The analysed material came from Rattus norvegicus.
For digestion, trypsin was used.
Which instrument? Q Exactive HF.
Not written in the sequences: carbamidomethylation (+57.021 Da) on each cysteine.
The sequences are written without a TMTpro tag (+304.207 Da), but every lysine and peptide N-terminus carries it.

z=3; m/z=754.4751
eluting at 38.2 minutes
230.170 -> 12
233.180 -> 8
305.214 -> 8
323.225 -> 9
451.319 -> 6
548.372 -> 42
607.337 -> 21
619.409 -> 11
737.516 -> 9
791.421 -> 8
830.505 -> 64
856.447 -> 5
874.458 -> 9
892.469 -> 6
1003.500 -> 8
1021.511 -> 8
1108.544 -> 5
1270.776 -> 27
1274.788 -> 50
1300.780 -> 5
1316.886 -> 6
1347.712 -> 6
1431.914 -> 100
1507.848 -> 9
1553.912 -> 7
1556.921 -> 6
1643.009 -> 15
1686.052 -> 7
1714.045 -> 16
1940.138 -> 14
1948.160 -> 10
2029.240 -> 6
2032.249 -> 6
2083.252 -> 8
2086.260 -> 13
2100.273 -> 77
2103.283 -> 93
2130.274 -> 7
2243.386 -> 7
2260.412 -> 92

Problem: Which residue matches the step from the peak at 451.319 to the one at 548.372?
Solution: Gap: 97.053 | Match: proline (P) | Residue mass: 97.053

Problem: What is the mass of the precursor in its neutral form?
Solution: That works out to 2260.403 Da: (m/z − 1.00728) × 3.

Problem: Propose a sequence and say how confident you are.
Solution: KFKDPNAPK
Match probability: 0.99

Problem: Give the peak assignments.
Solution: 451.319 y(1), 548.372 y(2), 619.409 y(3), 830.505 y(5), 737.516 b(1), 1316.886 b(3), 1431.914 b(4), 1643.009 b(6), 1714.045 b(7), 1686.052 a(7), 305.214 intact tag

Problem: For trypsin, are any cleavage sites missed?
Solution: Cleavage did not occur after K1 and K3; the total is 2.

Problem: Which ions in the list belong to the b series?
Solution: b1, b3, b4, b6 and b7.

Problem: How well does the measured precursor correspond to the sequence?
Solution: Error -0.7 ppm vs. calculated m/z 754.4756.

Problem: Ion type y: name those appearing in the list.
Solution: y1, y2, y3 and y5.